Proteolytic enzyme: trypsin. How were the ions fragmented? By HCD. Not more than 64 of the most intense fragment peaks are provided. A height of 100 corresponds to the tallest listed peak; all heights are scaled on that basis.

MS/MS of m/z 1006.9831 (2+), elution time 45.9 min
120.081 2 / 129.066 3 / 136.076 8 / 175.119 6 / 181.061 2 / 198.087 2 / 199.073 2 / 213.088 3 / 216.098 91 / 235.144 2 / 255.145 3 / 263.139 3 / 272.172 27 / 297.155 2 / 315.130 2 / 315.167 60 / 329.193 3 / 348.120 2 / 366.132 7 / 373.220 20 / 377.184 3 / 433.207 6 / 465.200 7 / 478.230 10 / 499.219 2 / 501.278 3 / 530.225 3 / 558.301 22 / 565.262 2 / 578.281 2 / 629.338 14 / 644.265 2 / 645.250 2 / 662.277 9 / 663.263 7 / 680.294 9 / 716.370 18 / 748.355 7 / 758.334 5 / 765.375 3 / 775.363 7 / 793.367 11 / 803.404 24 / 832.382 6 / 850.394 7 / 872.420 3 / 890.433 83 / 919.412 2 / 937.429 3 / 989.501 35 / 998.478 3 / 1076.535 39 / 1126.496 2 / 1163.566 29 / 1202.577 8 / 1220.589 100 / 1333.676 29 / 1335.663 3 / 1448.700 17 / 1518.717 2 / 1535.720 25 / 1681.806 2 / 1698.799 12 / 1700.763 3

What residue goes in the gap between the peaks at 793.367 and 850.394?
Gap 57.027: glycine (G), residue mass 57.021.

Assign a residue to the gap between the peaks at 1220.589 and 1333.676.
The gap amounts to 113.087; the matching residue is leucine or isoleucine (L/I) at residue mass 113.084.

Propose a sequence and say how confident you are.
TNVYSDLGSSVSSSAGQTPR (confidence 99%)

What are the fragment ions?
175.12 is y1, 272.17 is y2, 373.22 is y3, 501.28 is y4, 558.30 is y5, 629.34 is y6, 716.37 is y7, 803.40 is y8, 890.43 is y9, 989.50 is y10, 1076.54 is y11, 1163.57 is y12, 1220.59 is y13, 1333.68 is y14, 1448.70 is y15, 1535.72 is y16, 1698.80 is y17, 216.10 is b2, 315.17 is b3, 478.23 is b4, 565.26 is b5, 680.29 is b6, 793.37 is b7, 850.39 is b8, 937.43 is b9, 255.15 is y2-NH3, 872.42 is y9-H2O, 1202.58 is y13-H2O, 1518.72 is y16-NH3, 198.09 is b2-H2O, 199.07 is b2-NH3, 297.16 is b3-H2O, 662.28 is b6-H2O, 663.26 is b6-NH3, 775.36 is b7-H2O, 832.38 is b8-H2O, 919.41 is b9-H2O, 765.38 is a7, 129.07 is int. AG, 235.14 is int. VY-CO, 263.14 is int. VY, 348.12 is int. YSD-H2O, 366.13 is int. YSD, 377.18 is int. NVY, 465.20 is int. VYSD, 136.08 is imm(Y)

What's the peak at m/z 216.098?
Peak at m/z 216.098, assigned b2: the first 2 residues (TN), charge 1+.

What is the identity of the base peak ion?
The signal at m/z 1220.589 corresponds to y13, namely the last 13 residues (GSSVSSSAGQTPR), charge 1+.